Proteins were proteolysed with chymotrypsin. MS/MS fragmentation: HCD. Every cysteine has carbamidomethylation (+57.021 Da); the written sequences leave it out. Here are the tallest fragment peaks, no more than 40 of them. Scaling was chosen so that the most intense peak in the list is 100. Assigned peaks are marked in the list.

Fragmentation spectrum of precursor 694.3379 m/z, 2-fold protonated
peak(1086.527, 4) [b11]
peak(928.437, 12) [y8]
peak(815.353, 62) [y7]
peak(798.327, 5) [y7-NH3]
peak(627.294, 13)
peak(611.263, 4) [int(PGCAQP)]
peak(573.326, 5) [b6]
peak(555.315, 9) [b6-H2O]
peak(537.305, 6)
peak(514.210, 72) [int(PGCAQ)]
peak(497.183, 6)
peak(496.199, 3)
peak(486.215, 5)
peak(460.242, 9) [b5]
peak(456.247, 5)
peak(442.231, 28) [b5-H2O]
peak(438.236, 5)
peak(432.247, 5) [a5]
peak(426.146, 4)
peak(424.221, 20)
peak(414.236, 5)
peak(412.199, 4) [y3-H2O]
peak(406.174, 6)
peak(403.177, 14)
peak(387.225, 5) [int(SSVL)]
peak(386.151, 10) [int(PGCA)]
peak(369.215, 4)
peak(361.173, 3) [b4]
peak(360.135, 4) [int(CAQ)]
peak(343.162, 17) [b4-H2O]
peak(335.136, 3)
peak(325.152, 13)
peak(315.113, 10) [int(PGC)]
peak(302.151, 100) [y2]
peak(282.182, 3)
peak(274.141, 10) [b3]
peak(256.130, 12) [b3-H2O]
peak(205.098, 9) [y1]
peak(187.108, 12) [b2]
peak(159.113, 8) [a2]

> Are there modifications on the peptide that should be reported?
No.

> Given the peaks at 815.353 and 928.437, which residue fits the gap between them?
A difference of 113.084 is observed; it matches leucine or isoleucine (L/I), residue mass 113.084.

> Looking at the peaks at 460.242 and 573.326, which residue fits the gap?
The gap is 113.084, which matches leucine or isoleucine (L/I), residue mass 113.084.

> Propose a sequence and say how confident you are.
SVSSVLPGCAQPW 99%

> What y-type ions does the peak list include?
y1, y2, y7 and y8.